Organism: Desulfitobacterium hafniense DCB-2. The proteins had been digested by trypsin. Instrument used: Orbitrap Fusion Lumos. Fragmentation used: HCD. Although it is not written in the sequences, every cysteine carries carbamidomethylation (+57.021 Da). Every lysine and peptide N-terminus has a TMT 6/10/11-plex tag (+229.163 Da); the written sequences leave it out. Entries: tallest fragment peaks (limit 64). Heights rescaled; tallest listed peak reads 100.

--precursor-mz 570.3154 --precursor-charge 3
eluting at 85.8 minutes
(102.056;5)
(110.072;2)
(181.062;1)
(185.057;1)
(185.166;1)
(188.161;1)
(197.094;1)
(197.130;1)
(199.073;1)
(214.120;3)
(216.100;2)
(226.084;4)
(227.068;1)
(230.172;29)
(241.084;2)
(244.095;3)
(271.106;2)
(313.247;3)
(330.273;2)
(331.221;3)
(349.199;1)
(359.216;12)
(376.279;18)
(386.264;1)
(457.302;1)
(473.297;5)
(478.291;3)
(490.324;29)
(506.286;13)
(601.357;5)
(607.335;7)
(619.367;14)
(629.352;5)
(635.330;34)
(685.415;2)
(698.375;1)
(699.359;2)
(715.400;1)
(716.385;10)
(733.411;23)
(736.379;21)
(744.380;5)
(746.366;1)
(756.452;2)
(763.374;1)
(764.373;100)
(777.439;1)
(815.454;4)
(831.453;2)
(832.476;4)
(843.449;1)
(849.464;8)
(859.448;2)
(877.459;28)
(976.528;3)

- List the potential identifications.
  EFEEIVNENK
Certainty: confident

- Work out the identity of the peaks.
  764.37 [b4] | 635.33 [b3] | 230.17 [cleaved tag] | 490.32 [y2] | 877.46 [b5] | 733.41 [y4] | 736.38 [a4] | 376.28 [y1] | 619.37 [y3] | 506.29 [b2] | 359.22 [b1] | 716.39 [y4-NH3] | 849.46 [a5] | 607.34 [a3] | 601.36 [y3-H2O] | 102.06 [imm. E] | 473.30 [y2-NH3] | 815.45 [y5-NH3] | 832.48 [y5] | 226.08 [int NE-H2O] | 331.22 [a1] | 976.53 [b6] | 244.10 [int NE] | 478.29 [a2] | 214.12 [int VN] | 216.10 [int NE-CO] | 859.45 [b5-H2O] | 746.37 [b4-H2O] | 715.40 [y4-H2O]

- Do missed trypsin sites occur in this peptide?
  Count: 0.

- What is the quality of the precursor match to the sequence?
  The calculated m/z is 570.3101, so the error is +9.3 ppm.

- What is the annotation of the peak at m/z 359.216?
  The peak at m/z 359.216 belongs to b1, i.e. the first residue (E), charge 1+.

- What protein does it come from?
  Thioesterase superfamily protein (Dhaf_2748, B8FWG2), residues 129 to 138.